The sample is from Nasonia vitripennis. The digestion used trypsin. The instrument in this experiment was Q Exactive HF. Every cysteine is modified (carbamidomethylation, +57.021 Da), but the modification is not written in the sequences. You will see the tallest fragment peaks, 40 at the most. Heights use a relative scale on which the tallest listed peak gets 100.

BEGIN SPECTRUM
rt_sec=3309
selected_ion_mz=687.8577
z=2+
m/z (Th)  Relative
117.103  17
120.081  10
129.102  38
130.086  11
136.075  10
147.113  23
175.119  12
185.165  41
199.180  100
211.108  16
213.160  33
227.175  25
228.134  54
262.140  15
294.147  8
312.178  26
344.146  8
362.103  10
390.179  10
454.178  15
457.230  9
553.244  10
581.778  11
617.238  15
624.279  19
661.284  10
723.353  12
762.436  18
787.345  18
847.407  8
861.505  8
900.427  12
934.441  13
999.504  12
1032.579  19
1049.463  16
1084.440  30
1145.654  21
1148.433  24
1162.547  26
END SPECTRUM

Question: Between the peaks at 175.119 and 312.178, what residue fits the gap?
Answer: A difference of 137.059 is observed; it matches histidine (H), residue mass 137.059.

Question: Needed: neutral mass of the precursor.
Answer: Take the m/z, subtract 1.00728, multiply what remains by 2, and you get 1373.701 Da.

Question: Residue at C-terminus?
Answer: Residue: arginine (R).

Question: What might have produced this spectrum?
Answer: IVLDSSVFSDHR (confidence 99%)

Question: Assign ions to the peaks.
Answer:
185.165  a2
213.160  b2
1162.547  y10
312.178  y2
1049.463  y9
934.441  y8
175.119  y1
581.778  y10^2
120.081  immonium F
847.407  y7
Probable second peptide in the scan: LIDDMVAYCM[+15.9949]K, charge 2, m/z 687.81; its peaks: y1 147.113, b2 227.175, y2 294.147, y3 454.178, b4 457.230, y4 617.238, y6 787.345